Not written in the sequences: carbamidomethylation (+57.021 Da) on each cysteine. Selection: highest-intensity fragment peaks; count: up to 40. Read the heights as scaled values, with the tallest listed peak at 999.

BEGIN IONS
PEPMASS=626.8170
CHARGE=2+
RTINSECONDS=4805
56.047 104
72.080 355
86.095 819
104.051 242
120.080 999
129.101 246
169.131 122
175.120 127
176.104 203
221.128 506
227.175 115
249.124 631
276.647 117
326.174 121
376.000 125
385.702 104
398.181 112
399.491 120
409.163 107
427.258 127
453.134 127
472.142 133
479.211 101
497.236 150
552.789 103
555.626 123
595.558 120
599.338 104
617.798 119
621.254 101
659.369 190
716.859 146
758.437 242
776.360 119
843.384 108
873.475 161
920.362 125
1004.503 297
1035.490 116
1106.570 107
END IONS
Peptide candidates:
#1 FTMDVELLER (0.99)
Molecular formula: C55H89N13O18S | Mass error: +2.0 ppm | Explained intensity: 57% | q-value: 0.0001 | Observed mass: 1251.619 Da | Order not fixed by the main ion series: F1-T2, E6-E9
Assignments: 120.08 = Imm-F, 86.10 = Imm-L/I, 249.12 = b2, 221.13 = a2, 72.08 = Imm-V, 1004.50 = y8, 104.05 = Imm-M, 758.44 = y6, 659.37 = y5, 873.48 = y7, 175.12 = y1, 227.18 = internal LL

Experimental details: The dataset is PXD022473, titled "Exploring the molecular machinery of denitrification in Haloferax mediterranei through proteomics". Sample from Haloferax mediterranei ATCC 33500. Sample details: strain: R-4 (ATCC 33500); material: membrane fraction (detergent micelles); genotype: wild type; treatment: anaerobic with 50 mM nitrate (denitrifying); time: 6 days anaerobic incubation; medium: 20% salt water with 0.5% yeast extract; extract: Triton X-100 solubilised membrane proteins; method: reversed-phase peptide LC, positive ESI QTOF, Auto MS/MS. The peptides come from proteins digested with trypsin. The experiment used CID for fragmentation.